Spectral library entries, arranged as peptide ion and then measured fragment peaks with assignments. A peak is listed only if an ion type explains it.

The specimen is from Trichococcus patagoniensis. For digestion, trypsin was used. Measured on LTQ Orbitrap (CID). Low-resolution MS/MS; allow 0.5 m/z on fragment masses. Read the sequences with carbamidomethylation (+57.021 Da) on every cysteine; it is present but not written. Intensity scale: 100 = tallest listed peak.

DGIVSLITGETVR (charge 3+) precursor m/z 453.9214
252.57|7 [y4^2]
281.12|7 [y5^2]
286.12|14 [b3]
331.70|35 [y6^2]
388.21|6 [y7^2]
391.15|14 [b8-18^2]
488.13|21 [y9^2]
528.65|100 [y10-18^2]
537.73|45 [y10^2]
662.29|22 [y6]
698.17|28 [b7]
799.21|7 [b8]
Assignment confidence: firm, 99%

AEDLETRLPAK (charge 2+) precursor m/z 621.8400
315.84|15 [b3]
428.22|16 [y4]
464.77|15 [b8^2 or y8^2]
521.82|56 [y9^2]
540.19|5 [b5-18]
558.12|9 [b5]
584.41|9 [y5]
586.32|14 [y10^2]
612.92|26 [p-18^2]
667.51|5 [y6-18]
685.39|36 [y6]
686.27|10 [y6 M+1]
796.44|10 [y7-18]
814.59|26 [y7]
927.62|20 [y8]
928.28|100 [b8]
929.27|25 [b8 M+1]
1024.58|7 [y9-18]
1025.53|10 [b9]
1042.58|20 [y9]
1043.61|10 [y9 M+1]
1079.49|5 [b10-17]
1096.41|45 [b10]
1097.28|18 [b10 M+1]
Assignment confidence: firm, 99%

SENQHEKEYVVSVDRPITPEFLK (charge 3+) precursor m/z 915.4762
550.84|21 [y9^2]
596.07|13 [b5]
622.91|9 [b10^2]
763.03|12 [y19^3]
822.83|9 [b14^2]
881.96|11 [y15^2]
901.24|18 [b15^2]
946.63|18 [y16^2]
1006.17|17 [b17^2]
1010.69|65 [y17^2]
1056.63|36 [b18^2]
1169.69|100 [b20^2]
1242.98|42 [b21^2]
1296.79|7 [y11-18]
1299.63|83 [b22^2]
1343.64|10 [b11]
Assignment confidence: firm, 99%

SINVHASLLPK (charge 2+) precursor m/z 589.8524
244.19|17 [y2]
314.87|22 [b3 or y6^2]
357.31|11 [y3]
414.04|8 [b4]
489.80|54 [y9^2]
551.07|37 [b5]
551.94|17 [b5 M+1]
557.25|19 [y5]
622.09|24 [b6]
628.10|13 [y6]
691.16|9 [b7-18]
709.04|9 [b7]
765.37|66 [y7]
822.38|20 [b8]
935.23|100 [b9]
960.47|11 [y9-18]
978.51|46 [y9]
Assignment confidence: firm, 99%